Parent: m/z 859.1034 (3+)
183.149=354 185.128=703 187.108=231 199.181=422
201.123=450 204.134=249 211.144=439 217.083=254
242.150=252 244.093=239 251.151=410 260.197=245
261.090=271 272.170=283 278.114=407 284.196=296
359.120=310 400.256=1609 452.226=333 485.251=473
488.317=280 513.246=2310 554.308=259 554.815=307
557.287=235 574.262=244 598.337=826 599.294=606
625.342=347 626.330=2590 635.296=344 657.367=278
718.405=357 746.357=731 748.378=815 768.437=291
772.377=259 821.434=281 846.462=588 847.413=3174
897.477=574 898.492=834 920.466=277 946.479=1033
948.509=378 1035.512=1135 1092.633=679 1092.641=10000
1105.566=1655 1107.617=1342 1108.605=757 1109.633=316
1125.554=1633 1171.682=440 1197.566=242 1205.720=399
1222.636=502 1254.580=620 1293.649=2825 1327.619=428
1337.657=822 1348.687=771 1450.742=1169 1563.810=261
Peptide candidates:
  ALYSEADVYLLDDPLSAVDAHVAK (90%)
Modified residues: none | Elemental formula: C116H179N27O39 | Calculated monoisotopic mass: 2574.2853 Da | Precursor mass error: +1.2 ppm | Intensity explained: 19% | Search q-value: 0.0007 | Taxon: Danio rerio | Observed mass: 2574.288 Da | Order taken from the database: A1-L2, Y3-A6, D7-Y9, P14-L15, S16-K24
Labelled peaks:
- 1105.566: y21-H2O^2+
- 1125.554: b10
- 1107.617: y11
- 1450.742: y14
- 1337.657: y13
- 185.128: b2
- 897.477: y9
- 1222.636: y12
- 201.123: y2-NH3
- 635.296: b6
- 1563.810: y15
- 554.308: y11^2+

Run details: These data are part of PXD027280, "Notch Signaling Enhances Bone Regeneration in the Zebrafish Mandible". In terms of species, the sample is from Danio rerio. Conditions of this sample: material: regenerating mandible tissue. The protease used was trypsin. The mass spectrometer was Q Exactive HF. Note that fragments of known charge are reported as if singly charged.